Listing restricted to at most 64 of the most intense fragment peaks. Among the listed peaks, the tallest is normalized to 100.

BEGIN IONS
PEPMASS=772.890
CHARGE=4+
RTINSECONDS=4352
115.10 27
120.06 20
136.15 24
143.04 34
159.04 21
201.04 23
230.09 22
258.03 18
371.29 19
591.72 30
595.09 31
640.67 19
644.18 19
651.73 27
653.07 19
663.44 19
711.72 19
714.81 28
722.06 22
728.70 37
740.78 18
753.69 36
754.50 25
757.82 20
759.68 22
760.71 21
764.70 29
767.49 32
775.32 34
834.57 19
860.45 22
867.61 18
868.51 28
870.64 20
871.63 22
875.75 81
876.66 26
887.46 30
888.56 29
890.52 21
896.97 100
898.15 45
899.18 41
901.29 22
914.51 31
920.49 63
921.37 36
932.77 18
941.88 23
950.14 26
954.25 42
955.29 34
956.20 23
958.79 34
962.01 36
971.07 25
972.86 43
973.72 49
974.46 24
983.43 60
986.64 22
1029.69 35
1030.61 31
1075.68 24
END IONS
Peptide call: AASTASGSVEHM[+15.9949]PQNVPEHLAALGTNLLEK, strong
PTMs: oxidation on M12; Monoisotopic mass: 3087.5295 Da; Cleavages seen: 12 of 29; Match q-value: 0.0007; Precursor neutral mass: 3087.531 Da
Annotation: 887.46 -> y8; 958.79 -> y9; 1029.69 -> y10; 640.67 -> y12++; 753.69 -> y14++; 860.45 -> y16++; 972.86 -> y18++; 867.61 -> y24+++; 920.49 -> y26+++; 954.25 -> y27+++; 143.04 -> b2; 230.09 -> b3; 973.72 -> b19++; 371.29 -> y3-H2O; 115.10 -> a2

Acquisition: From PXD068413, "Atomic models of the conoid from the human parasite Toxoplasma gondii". Sample source (organism): Toxoplasma gondii. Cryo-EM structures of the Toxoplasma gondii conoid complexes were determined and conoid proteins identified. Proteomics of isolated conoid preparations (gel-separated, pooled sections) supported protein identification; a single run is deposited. Enzyme: trypsin. Instrument of acquisition: Orbitrap Eclipse. MS2 resolution: low (0.5 m/z tolerance).